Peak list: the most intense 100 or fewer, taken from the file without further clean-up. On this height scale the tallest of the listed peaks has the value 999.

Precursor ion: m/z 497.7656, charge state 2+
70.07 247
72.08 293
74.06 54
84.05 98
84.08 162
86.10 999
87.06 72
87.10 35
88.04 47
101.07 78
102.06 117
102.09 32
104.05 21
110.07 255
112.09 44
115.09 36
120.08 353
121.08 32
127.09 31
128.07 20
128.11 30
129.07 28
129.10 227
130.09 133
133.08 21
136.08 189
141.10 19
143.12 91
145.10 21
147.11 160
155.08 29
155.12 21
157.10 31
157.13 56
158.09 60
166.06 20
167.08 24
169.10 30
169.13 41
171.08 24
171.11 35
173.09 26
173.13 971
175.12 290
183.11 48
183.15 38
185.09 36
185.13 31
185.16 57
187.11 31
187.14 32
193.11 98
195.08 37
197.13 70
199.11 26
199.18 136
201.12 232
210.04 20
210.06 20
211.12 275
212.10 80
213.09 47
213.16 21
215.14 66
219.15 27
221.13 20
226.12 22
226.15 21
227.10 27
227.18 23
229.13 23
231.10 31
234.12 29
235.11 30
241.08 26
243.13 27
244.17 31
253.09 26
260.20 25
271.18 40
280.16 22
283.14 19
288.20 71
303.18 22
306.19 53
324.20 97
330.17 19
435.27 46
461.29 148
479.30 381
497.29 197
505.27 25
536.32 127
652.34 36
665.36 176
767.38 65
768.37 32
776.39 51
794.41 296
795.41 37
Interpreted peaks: 175.12 [y1], 288.20 [y2], 435.27 [y3], 536.32 [y4], 665.36 [y5], 794.41 [y6], 201.12 [b2], 330.17 [b3], 158.09 [y1-NH3], 271.18 [y2-NH3], 776.39 [y6-H2O], 183.11 [b2-H2O], 173.13 [a2], 213.09 [int ET-H2O], 215.14 [int LE-CO], 231.10 [int ET], 243.13 [int LE], 74.06 [immonium T], 84.05 [immonium E-H2O], 86.10 [immonium L/I], 102.06 [immonium E], 112.09 [immonium R-NH3], 120.08 [immonium F], 87.10 [immonium L/I iso1], 121.08 [immonium F iso1], 795.41 [y6 iso1]
First choice: SLEETFLR
Confidence: 99%
Chemical formula: C44H71N11O15 | Mass error: +3.6 ppm | Bonds covered: 6 of 7 | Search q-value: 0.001 | From protein: ABC transporter ced-7 (ced-7, P34358) | Position in protein: 1674-1681 | Species: Caenorhabditis elegans | Measured neutral mass: 993.517 Da | Order taken from the database: S1-L2

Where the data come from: Organisms in this study: Caenorhabditis elegans and Homo sapiens. Proteolysis was carried out with trypsin. Tandem mass spectra were obtained on Q Exactive HF by means of HCD fragmentation.